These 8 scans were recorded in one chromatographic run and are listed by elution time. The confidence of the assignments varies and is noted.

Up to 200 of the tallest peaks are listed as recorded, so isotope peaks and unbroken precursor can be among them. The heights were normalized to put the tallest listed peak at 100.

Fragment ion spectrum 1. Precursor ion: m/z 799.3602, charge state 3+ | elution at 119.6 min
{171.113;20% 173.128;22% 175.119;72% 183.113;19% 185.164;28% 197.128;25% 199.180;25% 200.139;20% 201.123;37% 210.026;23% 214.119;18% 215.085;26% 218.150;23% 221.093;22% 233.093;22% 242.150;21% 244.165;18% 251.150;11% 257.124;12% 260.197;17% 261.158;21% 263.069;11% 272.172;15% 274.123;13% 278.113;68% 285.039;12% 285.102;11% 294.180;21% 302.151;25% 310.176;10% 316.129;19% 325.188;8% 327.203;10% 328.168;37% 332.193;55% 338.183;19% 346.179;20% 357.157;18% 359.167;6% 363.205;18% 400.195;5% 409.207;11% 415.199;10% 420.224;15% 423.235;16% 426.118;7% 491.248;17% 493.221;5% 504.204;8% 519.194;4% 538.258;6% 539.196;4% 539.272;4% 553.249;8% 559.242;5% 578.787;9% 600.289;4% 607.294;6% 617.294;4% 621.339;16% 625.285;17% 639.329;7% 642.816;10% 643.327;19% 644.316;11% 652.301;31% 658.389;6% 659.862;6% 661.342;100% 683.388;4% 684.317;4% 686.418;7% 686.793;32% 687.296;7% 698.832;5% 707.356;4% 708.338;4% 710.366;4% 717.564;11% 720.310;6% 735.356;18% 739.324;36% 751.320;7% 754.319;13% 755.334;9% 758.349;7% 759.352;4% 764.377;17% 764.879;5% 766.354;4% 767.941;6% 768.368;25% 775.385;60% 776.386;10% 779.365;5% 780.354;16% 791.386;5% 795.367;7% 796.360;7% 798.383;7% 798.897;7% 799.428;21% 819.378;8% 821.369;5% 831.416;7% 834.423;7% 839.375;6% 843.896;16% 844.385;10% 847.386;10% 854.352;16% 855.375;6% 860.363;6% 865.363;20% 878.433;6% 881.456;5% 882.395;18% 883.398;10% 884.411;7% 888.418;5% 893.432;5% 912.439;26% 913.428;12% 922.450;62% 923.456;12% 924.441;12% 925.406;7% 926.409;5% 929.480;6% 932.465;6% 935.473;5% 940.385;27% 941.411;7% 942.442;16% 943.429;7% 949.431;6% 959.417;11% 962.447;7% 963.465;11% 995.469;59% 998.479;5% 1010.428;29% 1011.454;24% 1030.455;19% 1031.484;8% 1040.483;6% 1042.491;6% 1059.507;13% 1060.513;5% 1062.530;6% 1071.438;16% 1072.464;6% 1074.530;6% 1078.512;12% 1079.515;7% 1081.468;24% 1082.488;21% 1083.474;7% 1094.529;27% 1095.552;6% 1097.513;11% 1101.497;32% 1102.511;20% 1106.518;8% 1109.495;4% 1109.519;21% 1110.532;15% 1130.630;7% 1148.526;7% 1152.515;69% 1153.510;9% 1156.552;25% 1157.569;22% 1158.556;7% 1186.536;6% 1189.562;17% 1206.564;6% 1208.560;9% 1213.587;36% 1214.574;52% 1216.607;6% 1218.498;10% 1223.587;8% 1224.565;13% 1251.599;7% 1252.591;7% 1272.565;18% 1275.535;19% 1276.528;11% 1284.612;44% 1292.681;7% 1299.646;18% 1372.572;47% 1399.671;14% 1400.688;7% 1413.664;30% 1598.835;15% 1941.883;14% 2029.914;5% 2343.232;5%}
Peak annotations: 661.342 [y5]; 175.119 [y1]; 278.113 [b3]; 922.450 [y7]; 775.385 [y6]; 1284.612 [y11]; 1213.587 [y10]; 1413.664 [y12]; 1156.552 [y9]; 221.093 [b2]; 1272.565 [b13-CH4SO]; 843.896 [y14²⁺]; 1059.507 [y8]; 923.456 [y7 iso1]; 644.316 [y5-NH3]; 642.816 [y11²⁺]; 776.386 [y6 iso1]; 578.787 [y9²⁺]; 758.349 [y6-NH3]; 1042.491 [y8-NH3]; 607.294 [y10²⁺]; 1060.513 [y8 iso1]; 698.832 [y12-NH3²⁺]; 400.195 [y3-NH3]; 759.352 [y6-NH3 iso1]
ID: YGGLGNM[Oxidation]C[Carbamidomethyl]LEAGPHFNPFNQR as its M+1 isotope - strong, 85%; or YGGLGN[Deamidated]M[Oxidation]C[Carbamidomethyl]LEAGPHFNPFNQR - very weak, 10%
Elemental formula: C104H151N31O31S2; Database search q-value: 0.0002

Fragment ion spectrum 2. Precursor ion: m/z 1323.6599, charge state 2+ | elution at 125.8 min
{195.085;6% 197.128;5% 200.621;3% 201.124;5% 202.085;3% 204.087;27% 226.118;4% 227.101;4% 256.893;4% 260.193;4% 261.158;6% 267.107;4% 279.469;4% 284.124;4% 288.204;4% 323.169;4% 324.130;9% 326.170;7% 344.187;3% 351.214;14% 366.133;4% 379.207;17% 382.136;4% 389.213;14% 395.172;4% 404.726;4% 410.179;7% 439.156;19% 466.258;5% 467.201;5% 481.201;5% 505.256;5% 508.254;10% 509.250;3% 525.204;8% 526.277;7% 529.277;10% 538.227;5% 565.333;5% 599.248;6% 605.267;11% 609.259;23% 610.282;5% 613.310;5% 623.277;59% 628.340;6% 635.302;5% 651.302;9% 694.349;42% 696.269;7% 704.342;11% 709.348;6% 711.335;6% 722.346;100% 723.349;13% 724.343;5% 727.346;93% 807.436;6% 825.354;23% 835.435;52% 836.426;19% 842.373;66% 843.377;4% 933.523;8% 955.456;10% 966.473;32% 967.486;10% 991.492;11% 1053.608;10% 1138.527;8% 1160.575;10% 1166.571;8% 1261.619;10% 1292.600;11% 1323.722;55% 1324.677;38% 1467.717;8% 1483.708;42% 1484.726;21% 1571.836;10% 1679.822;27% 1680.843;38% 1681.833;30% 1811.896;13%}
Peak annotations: 722.346 [b7]; 727.346 [y8]; 842.373 [y9]; 623.277 [b6]; 835.435 [b8]; 1483.708 [y15]; 694.349 [a7]; 966.473 [b9]; 1679.822 [y17]; 825.354 [y9-NH3]; 439.156 [internal GHED]; 379.207 [b4]; 389.213 [y4]; 351.214 [a4]; 723.349 [b7 iso1]; 605.267 [b6-H2O]; 704.342 [b7-H2O]; 529.277 [internal PAFNV]; 508.254 [b5]; 955.456 [y10]; 324.130 [internal GHE]; 526.277 [y5]; 709.348 [y8-H2O]; 195.085 [internal GH]; 807.436 [a8]; 261.158 [y2]; 613.310 [y6]; 481.201 [internal HEDV]; 197.128 [internal PV]; 382.136 [internal HED]; 843.377 [y9 iso1]; 267.107 [internal HE]; 509.250 [y5-NH3]
ID: LAGHEDVIMPVPAFNVIN[Deamidated]GGSHAGNK as its M+1 isotope - strong, 90%
Elemental formula: C116H181N33O36S

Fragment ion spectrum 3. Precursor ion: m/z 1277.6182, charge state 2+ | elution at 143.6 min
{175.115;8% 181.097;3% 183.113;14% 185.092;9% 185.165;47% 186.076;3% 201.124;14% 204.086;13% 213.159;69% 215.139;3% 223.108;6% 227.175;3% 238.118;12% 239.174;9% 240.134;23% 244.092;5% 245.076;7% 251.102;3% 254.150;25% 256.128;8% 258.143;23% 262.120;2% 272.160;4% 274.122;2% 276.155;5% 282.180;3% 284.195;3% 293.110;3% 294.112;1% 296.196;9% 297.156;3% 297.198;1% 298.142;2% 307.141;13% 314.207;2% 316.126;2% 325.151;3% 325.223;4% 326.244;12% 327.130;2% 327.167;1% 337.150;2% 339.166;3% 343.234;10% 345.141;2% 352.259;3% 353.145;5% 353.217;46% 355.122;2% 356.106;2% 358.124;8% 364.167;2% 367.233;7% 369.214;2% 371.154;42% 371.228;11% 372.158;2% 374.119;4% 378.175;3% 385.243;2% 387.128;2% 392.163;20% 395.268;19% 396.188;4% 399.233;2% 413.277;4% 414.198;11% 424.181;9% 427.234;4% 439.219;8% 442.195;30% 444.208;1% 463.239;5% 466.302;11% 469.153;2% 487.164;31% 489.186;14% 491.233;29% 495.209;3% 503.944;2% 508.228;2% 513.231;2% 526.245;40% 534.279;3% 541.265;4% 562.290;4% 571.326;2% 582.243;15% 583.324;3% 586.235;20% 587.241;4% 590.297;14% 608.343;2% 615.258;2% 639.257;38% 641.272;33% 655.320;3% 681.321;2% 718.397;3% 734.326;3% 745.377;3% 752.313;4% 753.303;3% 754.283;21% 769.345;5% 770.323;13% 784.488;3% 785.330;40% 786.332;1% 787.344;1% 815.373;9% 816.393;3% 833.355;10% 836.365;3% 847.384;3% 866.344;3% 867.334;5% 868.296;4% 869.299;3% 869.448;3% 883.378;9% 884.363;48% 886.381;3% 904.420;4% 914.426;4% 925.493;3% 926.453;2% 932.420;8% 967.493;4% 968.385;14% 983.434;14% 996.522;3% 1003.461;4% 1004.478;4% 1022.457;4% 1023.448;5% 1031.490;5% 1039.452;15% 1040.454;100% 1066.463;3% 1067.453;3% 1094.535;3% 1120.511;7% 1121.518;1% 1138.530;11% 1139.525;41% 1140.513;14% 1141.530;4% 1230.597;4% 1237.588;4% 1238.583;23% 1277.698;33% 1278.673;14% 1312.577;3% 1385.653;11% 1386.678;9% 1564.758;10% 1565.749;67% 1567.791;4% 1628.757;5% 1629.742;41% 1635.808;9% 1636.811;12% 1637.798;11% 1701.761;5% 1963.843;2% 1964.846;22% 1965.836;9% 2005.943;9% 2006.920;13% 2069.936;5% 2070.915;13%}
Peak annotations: 1040.454 [y9]; 213.159 [b2]; 1565.749 [y14-CH4SO]; 884.363 [y7]; 185.165 [a2]; 371.154 [internal PSAD]; 1629.742 [y14]; 1139.525 [y10]; 526.245 [y4]; 641.272 [y5]; 442.195 [internal PSADA]; 491.233 [internal PM[Oxidation]FV]; 254.150 [internal ISA-H2O]; 258.143 [y2-H2O]; 1238.583 [y11]; 392.163 [internal PM[Oxidation]F]; 395.268 [b4-H2O]; 983.434 [y8]; 590.297 [internal PM[Oxidation]FVV]; 2070.915 [y19]; 770.323 [y6]; 238.118 [internal SAP-H2O]; 326.244 [b3]; 466.302 [b5-H2O]; 1385.653 [y12]; 815.373 [y14²⁺]; 296.196 [internal IIS-H2O]; 439.219 [y3]; 256.128 [internal SAP]; 867.334 [y7-NH3]; 276.155 [y2]; 1022.457 [y9-H2O]; 272.160 [internal ISA]; 752.313 [y6-H2O]; 413.277 [b4]; 925.493 [b10]; 866.344 [y7-H2O]; 753.303 [y6-NH3]; 314.207 [internal IIS]; 372.158 [internal PSAD iso1]; 345.141 [internal SADA]; 385.243 [internal IISA]; 369.214 [internal ISAP]; 327.167 [internal APSA]; 297.198 [internal IIS-H2O iso1]
ID: VIISAPSADAPM[Oxidation]FVVGVNEN[Deamidated]SYEK - strong, 85%; or VIISAPSADAP[Oxidation]MFVVGVNEN[Deamidated]SYEK - very weak, 10%
Elemental formula: C113H176N26O39S; Mass error: -3.5 ppm; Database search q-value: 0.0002

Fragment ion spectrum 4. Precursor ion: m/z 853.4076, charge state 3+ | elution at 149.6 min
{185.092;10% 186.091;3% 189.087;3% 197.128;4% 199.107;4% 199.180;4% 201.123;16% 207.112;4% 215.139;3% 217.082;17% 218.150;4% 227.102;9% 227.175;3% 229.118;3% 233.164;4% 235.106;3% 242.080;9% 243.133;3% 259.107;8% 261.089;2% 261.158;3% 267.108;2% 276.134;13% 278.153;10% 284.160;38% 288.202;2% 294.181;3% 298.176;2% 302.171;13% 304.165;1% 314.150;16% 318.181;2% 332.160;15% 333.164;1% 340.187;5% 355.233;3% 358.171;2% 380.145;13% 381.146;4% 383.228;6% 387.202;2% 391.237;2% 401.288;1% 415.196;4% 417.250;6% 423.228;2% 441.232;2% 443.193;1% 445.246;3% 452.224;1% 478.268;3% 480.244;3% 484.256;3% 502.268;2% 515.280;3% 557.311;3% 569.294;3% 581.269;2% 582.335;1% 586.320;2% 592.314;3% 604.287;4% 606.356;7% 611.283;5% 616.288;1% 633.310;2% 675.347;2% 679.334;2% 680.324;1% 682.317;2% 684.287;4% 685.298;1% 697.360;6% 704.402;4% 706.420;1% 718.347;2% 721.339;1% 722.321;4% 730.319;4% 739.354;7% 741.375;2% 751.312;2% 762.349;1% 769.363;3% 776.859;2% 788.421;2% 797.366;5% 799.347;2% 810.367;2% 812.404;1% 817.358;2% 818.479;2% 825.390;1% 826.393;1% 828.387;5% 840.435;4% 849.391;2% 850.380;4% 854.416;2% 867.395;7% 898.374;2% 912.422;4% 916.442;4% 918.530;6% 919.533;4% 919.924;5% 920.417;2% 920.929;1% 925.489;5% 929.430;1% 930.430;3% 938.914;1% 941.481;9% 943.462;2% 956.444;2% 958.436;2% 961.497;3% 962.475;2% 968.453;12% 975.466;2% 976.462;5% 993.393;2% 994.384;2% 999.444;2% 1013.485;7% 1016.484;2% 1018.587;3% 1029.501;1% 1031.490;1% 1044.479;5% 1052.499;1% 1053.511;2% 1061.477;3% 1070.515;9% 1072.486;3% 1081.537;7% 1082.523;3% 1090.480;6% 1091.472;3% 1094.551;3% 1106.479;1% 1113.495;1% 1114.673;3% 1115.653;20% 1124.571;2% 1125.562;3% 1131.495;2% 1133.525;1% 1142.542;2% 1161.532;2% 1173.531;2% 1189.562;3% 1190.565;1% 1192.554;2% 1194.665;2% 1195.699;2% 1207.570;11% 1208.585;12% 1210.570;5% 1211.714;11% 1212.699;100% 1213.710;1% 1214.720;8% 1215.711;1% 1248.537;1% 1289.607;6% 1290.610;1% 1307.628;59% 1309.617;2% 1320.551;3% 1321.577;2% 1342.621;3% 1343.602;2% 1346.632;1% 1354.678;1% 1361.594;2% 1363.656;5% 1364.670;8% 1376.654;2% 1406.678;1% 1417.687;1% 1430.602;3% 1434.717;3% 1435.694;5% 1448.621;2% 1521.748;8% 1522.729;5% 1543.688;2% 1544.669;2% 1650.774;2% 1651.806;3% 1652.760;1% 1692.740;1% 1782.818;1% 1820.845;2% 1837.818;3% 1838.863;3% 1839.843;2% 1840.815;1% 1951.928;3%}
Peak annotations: 276.134 [b2]; 1207.570 [y10]; 278.153 [y2]; 1070.515 [y9]; 941.481 [y8]; 1364.670 [y12 iso1]; 1521.748 [y14]; 259.107 [b2-NH3]; 1289.607 [y11-NH3]; 1363.656 [y12]; 976.462 [y18²⁺]; 919.924 [y17²⁺]; 840.435 [y7]; 604.287 [y10²⁺]; 1189.562 [y10-H2O]; 478.268 [y4]; 592.314 [y5]; 1951.928 [y18]; 1838.863 [y17]; 1434.717 [y13]; 1053.511 [y9-NH3]; 1820.845 [y17-H2O]; 391.237 [y3]; 1650.774 [y15]; 1133.525 [y21-NH3²⁺]; 1052.499 [y9-H2O]; 1290.610 [y11-NH3 iso1]; 1346.632 [y12-NH3]; 443.193 [b4-NH3]; 1106.479 [b10-H2O]; 1190.565 [y10-H2O iso1]; 1417.687 [y13-NH3]
ID: FQPSFLGMESAGVHETTFNSIMK - very strong, 99%
Elemental formula: C114H172N28O35S2; Mass error: +1.1 ppm; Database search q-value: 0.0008

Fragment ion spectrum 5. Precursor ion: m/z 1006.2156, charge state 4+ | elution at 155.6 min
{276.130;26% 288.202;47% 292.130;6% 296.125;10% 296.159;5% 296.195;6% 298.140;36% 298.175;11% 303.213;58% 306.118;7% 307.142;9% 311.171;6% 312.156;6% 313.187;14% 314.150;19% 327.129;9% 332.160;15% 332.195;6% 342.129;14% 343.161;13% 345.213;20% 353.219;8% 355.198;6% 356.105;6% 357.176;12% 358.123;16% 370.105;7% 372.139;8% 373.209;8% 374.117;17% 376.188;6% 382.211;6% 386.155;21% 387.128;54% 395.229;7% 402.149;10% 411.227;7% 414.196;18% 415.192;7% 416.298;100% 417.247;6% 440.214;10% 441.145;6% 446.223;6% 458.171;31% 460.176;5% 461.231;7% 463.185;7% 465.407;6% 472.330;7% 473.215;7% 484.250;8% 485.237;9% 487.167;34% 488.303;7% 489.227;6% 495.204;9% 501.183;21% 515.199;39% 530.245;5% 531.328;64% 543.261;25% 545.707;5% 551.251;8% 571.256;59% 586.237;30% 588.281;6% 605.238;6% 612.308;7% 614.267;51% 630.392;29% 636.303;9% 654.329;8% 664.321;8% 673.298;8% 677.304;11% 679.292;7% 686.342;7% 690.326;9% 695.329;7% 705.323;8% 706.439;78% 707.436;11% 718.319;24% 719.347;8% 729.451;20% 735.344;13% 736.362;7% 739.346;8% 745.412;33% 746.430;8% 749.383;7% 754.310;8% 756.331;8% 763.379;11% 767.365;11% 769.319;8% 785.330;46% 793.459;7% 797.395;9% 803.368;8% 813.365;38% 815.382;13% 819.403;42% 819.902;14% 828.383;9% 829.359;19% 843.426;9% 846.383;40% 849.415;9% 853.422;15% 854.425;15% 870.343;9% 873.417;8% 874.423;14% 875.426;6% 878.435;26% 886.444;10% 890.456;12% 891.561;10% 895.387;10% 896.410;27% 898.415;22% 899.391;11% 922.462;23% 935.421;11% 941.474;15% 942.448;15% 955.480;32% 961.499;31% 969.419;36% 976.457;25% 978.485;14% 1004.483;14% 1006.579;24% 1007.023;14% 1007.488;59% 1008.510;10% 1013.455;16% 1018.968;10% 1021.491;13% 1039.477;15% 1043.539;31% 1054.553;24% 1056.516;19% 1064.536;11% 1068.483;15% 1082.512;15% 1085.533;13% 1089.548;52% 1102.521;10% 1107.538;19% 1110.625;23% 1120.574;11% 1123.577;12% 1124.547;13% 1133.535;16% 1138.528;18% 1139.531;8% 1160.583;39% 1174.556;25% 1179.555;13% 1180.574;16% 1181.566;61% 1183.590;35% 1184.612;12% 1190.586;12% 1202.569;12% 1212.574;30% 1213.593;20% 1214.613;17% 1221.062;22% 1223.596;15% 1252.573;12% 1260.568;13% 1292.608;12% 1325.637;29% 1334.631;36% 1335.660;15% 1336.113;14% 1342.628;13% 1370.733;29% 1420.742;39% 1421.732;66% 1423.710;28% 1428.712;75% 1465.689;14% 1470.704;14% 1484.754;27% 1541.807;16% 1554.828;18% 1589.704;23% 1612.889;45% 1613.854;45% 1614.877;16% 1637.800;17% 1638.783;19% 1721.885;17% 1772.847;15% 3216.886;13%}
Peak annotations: 416.298 [y3]; 531.328 [y4]; 571.256 [b5]; 303.213 [y2]; 387.128 [b3]; 846.383 [b7]; 298.140 [internal PEA]; 745.412 [y6]; 458.171 [b4]; 1212.574 [y32³⁺]; 630.392 [y5]; 896.410 [y7]; 543.261 [a5]; 718.319 [b6]; 314.150 [internal PSF-H2O]; 829.359 [b7-NH3]; 1138.528 [y9-NH3]; 1013.455 [b9-NH3]; 332.160 [internal PSF]; 735.344 [y12²⁺]; 828.383 [b7-H2O]; 690.326 [a6]; 1139.531 [y9-NH3 iso1]; 373.209 [y6²⁺]; 332.195 [internal ALF]
ID: C[Carbamidomethyl]PEALFQPSFLGM[Oxidation]ESAGVHETTFNSIMKC[Trioxidation]DVDIRK - very weak, 25%; or C[Carbamidomethyl]PEALFQPSFLGMESAGVHETTFNSIM[Oxidation]KC[Trioxidation]DVDIRK - very weak, 10%; or C[Carbamidomethyl]PEALFQP[Oxidation]SFLGMESAGVHETTFNSIMKC[Trioxidation]DVDIRK - very weak, 5%

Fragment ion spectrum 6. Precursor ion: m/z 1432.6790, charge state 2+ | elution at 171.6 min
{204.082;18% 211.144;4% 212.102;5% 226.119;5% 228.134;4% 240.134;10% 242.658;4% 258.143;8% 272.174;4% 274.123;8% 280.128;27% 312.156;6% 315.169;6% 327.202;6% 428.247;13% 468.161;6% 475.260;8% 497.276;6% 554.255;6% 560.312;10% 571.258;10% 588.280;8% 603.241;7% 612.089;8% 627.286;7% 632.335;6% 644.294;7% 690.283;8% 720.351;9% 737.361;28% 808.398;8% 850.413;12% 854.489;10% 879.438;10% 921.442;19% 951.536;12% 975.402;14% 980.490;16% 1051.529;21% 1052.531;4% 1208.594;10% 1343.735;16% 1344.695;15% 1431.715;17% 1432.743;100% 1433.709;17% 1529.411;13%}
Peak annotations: 737.361 [y7]; 1051.529 [y11]; 921.442 [b7]; 980.490 [y10]; 428.247 [b3]; 850.413 [b6]; 571.258 [b4-NH3]; 879.438 [y9]; 720.351 [y14²⁺]; 258.143 [y2-H2O]; 588.280 [b4]; 808.398 [y8]; 632.335 [y6-H2O]; 315.169 [b2]; 1052.531 [y11 iso1]
ID: [Carbamidomethyl]-EKLC[Carbamidomethyl]YVALDFEQEMATAASSSSLEK - very weak, 25%; or EK[Carbamidomethyl]LC[Carbamidomethyl]YVALDFEQEMATAASSSSLEK - very weak, 5%

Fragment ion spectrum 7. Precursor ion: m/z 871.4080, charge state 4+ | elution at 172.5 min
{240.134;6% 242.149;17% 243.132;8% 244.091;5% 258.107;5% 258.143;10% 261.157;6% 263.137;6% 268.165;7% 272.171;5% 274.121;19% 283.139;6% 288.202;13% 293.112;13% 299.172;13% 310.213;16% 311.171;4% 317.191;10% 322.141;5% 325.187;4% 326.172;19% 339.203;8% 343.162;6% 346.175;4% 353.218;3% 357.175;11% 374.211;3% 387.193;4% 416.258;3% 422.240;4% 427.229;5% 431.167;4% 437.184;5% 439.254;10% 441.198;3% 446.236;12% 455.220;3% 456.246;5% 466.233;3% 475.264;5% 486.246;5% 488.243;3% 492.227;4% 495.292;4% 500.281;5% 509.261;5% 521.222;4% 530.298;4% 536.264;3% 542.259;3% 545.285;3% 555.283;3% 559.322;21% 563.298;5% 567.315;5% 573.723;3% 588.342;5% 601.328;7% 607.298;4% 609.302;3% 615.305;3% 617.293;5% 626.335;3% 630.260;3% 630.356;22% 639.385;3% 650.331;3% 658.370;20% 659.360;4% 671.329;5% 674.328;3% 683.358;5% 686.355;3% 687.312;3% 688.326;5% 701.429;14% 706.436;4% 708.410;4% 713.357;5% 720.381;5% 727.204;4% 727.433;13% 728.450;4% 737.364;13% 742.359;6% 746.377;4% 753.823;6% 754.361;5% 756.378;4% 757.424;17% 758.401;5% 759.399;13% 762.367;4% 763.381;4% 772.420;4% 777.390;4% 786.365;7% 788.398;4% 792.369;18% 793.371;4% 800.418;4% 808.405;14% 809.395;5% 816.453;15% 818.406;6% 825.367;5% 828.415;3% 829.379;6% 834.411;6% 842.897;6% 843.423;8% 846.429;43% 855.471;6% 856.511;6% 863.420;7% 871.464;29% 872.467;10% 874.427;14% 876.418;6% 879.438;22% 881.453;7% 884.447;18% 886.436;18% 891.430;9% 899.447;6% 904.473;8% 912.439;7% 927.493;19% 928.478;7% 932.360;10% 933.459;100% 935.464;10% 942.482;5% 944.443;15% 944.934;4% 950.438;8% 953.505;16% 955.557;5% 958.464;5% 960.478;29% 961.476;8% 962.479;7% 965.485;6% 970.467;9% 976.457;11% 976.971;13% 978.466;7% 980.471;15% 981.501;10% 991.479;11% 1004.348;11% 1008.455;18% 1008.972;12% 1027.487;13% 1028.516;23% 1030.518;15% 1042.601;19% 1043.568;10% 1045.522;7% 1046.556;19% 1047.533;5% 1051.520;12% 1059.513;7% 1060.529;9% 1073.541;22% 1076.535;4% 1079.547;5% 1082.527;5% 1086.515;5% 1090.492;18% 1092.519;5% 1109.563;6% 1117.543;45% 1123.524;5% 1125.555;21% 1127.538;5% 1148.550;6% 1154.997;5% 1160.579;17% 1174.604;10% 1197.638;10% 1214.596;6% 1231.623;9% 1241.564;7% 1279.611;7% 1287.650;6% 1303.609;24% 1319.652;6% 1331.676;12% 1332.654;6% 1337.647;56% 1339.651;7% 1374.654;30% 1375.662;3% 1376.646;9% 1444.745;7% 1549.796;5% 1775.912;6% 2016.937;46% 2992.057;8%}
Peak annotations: 933.459 [y9]; 2016.937 [b17]; 846.429 [y8]; 630.356 [y6]; 559.322 [y5]; 1046.556 [y10]; 1090.492 [b18²⁺]; 944.443 [b16²⁺]; 759.399 [y7]; 446.236 [y4]; 1008.972 [b17²⁺]; 1174.604 [y11]; 317.191 [y3]; 1045.522 [b9]; 834.411 [b14-H2O²⁺]; 742.359 [y7-NH3]; 263.137 [b5-H2O²⁺]; 1154.997 [b19²⁺]; 828.415 [y8-H2O]
ID: KAN[Deamidated]VEEFP[Oxidation]LC[Carbamidomethyl]VHMISDEYEQLSSEALEAAR - weak, 45%; or KANVEEFPLC[Carbamidomethyl]VHM[Oxidation]ISDEYEQLSSEALEAAR as its M+1 isotope - very weak, 15%; or KAN[Deamidated]VEEFPLC[Carbamidomethyl]VHM[Oxidation]ISDEYEQLSSEALEAAR - very weak, 10%

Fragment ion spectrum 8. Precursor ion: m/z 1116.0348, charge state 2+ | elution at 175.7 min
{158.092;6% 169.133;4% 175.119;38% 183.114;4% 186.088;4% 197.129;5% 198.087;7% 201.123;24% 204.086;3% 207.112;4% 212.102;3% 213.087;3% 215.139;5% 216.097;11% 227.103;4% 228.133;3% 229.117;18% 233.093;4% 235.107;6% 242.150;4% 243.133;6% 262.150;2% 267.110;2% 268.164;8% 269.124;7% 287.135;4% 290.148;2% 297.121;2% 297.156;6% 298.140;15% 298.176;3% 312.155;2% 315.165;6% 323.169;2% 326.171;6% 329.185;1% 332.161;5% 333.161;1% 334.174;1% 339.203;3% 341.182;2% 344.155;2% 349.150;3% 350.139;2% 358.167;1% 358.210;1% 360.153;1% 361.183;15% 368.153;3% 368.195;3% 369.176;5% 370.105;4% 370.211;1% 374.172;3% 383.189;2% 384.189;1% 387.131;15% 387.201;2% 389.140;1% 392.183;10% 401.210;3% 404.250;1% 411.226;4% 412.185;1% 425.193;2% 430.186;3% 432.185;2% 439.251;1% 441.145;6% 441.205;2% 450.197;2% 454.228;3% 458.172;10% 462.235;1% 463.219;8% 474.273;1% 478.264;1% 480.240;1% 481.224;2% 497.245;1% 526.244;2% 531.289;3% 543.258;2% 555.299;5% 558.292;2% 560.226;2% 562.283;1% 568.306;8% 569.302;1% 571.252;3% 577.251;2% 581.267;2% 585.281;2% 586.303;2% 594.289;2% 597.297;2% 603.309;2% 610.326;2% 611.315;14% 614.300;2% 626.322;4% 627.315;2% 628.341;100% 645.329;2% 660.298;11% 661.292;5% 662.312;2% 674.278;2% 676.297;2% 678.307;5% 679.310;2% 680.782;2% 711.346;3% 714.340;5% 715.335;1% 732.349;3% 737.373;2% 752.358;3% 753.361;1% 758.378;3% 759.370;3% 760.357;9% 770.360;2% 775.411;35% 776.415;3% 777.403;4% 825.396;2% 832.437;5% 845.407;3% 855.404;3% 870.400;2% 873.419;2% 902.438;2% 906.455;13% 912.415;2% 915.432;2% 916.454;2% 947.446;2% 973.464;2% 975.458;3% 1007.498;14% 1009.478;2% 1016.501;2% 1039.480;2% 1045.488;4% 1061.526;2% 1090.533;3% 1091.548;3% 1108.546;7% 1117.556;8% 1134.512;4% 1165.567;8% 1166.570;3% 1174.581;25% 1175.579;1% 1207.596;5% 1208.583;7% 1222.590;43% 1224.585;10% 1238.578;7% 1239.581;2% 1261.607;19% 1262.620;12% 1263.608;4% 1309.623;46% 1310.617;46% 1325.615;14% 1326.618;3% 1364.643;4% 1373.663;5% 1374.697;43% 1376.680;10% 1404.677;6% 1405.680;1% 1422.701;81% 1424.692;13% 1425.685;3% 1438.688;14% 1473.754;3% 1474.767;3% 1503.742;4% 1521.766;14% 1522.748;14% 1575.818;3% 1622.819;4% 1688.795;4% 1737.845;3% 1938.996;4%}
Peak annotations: no assignments
ID: no reliable match

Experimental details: The specimen is from Schistosoma mansoni. Sample details: material: male posterior third (back end); time: adult, 45 days after mouse infection; sex: male. For digestion, trypsin was used.